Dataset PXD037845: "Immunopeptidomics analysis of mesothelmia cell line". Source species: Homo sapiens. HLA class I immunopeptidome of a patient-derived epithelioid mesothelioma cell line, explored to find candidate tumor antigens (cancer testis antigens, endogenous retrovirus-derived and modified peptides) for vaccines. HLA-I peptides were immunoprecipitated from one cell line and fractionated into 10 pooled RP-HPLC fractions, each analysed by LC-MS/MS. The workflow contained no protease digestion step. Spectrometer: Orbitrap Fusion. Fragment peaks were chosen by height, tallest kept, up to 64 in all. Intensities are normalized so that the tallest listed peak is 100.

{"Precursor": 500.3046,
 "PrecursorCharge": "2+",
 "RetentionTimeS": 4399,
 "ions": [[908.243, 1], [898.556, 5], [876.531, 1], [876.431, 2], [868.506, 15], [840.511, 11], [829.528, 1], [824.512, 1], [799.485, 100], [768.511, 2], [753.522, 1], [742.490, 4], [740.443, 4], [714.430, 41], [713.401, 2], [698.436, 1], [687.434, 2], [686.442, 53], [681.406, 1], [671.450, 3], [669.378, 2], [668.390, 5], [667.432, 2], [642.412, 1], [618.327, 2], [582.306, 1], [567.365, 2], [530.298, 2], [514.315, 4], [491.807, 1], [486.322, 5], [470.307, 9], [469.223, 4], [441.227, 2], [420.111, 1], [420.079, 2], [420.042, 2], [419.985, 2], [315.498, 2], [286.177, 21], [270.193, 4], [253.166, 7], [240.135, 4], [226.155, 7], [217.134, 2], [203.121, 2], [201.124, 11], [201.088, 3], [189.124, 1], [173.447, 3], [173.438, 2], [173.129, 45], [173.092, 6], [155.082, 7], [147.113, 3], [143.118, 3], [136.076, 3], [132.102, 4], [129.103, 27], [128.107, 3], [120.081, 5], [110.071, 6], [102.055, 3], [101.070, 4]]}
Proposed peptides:
1) TVIRPFPGL, probability 99%
Modifications: none
Molecular formula: C48H78N12O11
Theoretical neutral mass: 998.5913 Da
Error: +3.3 ppm
Bonds covered: 7 of 8
Measured neutral mass: 998.595 Da
Residues the ladder does not order: I3-R4
Interpreted peaks: 120.081 -> imm F; 132.102 -> y1; 155.082 -> internal PG; 173.129 -> a2; 189.124 -> y2; 201.124 -> b2; 270.193 -> internal IR; 286.177 -> y3; 470.307 -> b4; 514.315 -> internal IRPF; 530.298 -> y5; 567.365 -> b5; 669.378 -> y6-NH3; 714.430 -> b6; 799.485 -> y7; 840.511 -> a8; 868.506 -> b8; 898.556 -> y8